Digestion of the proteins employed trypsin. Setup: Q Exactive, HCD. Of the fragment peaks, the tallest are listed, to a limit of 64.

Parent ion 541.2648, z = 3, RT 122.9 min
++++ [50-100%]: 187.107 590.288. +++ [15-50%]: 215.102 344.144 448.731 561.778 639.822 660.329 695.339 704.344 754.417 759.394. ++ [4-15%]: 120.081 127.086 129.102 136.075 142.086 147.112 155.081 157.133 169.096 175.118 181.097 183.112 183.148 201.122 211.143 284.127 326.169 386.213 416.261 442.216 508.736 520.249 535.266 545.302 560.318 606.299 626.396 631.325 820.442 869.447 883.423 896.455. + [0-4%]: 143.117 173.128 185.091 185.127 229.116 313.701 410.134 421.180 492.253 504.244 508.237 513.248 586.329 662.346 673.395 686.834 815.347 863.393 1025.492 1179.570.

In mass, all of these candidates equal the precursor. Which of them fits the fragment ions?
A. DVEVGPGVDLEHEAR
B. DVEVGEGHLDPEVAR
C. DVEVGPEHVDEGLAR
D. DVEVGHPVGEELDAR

Option C: DVEVGPEHVDEGLAR. b and y ion matches: 10 for A, 8 for B, 17 for C and 9 for D.

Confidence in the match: 99%
Peaks accounted for:
  127.09 internal-GP-CO
  155.08 internal-GP
  157.13 internal-LA-CO
  175.12 y1
  185.13 internal-LA
  187.11 a2
  201.12 internal-VE-CO
  215.10 b2
  229.12 internal-VE
  344.14 b3
  416.26 y4
  421.18 internal-GPEH
  448.73 y8^2
  504.24 y9-H2O^2
  513.25 y9^2
  545.30 y5
  561.78 y10^2
  590.29 y11^2
  639.82 y12^2
  660.33 y6
  695.34 y13-H2O^2
  704.34 y13^2
  759.39 y7
  863.39 b8
  896.46 y8
  1025.49 y9
  1179.57 y11